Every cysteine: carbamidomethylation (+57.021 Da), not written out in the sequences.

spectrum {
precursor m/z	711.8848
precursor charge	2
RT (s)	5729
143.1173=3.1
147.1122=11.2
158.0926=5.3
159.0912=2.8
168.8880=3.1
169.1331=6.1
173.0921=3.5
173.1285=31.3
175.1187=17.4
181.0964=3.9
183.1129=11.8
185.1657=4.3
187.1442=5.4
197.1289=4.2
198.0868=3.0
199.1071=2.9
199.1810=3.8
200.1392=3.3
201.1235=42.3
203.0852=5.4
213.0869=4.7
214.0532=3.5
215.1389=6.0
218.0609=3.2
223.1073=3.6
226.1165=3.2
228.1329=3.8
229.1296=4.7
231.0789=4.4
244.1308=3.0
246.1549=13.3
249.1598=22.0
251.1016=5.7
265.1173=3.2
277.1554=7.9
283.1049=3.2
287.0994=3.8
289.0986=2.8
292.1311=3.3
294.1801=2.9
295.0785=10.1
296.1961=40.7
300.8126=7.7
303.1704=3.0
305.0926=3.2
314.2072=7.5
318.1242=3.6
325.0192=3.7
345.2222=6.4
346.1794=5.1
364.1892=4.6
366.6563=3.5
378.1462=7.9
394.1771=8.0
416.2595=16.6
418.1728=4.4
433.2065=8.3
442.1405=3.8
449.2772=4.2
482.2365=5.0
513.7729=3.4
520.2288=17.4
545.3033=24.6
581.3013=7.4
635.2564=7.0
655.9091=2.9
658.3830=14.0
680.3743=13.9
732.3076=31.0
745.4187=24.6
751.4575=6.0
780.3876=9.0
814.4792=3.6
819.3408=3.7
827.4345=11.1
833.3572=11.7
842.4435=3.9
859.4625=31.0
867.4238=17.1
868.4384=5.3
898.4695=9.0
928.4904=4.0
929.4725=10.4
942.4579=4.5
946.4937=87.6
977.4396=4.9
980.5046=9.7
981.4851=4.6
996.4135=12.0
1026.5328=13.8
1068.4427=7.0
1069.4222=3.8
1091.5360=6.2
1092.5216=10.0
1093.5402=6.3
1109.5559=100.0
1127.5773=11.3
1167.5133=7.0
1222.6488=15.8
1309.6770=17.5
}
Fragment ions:
175.1187 y1
246.1549 y2
345.2222 y3
416.2595 y4
545.3033 y5
658.3830 y6
745.4187 y7
859.4625 y8
946.4937 y9
1109.5559 y10
1222.6488 y11
1309.6770 y12
201.1235 b2
314.2072 b3
158.0926 y1-NH3
229.1296 y2-NH3
842.4435 y8-NH3
928.4904 y9-H2O
929.4725 y9-NH3
1091.5360 y10-H2O
1092.5216 y10-NH3
183.1129 b2-H2O
296.1961 b3-H2O
173.1285 a2
223.1073 YS-CO internal
249.1598 IY-CO internal
251.1016 YS internal
277.1554 IY internal
364.1892 SIY internal
Ranked matches:
- ISIYSNSIEAVAR | 99%
Modifications: none
Chemical formula: C62H103N17O21
Theoretical neutral mass: 1421.7514 Da
Bonds covered: 12 of 12
Source protein: Phospholipid-transporting ATPase (Atp11c, D3ZFC5)
Position in protein: 225-237
Precursor neutral mass: 1421.755 Da
Order not shown by the fragments: none
Likely also present: TATHAVVFAQLYTPDGQCR, 3+, precursor 712.35. Ions: b2 173.0921, b5 482.2365, y4 520.2288, b6 581.3013, y5 635.2564, b7 680.3743, y6 732.3076, b8 827.4345, y7 833.3572, y8 996.4135, b10 1026.5328

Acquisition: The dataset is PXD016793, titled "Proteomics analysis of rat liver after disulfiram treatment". Biological source: Rattus norvegicus. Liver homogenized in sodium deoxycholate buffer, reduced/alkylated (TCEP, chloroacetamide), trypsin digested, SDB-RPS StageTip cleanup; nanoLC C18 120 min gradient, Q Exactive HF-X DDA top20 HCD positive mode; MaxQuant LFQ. Conditions of this sample: strain: Sprague-Dawley; material: liver; treatment: none (standard diet alone); dose: 0 mg/kg body weight; medium: standard diet; time: 12 weeks. Protease: trypsin. The peptide ions were fragmented by HCD.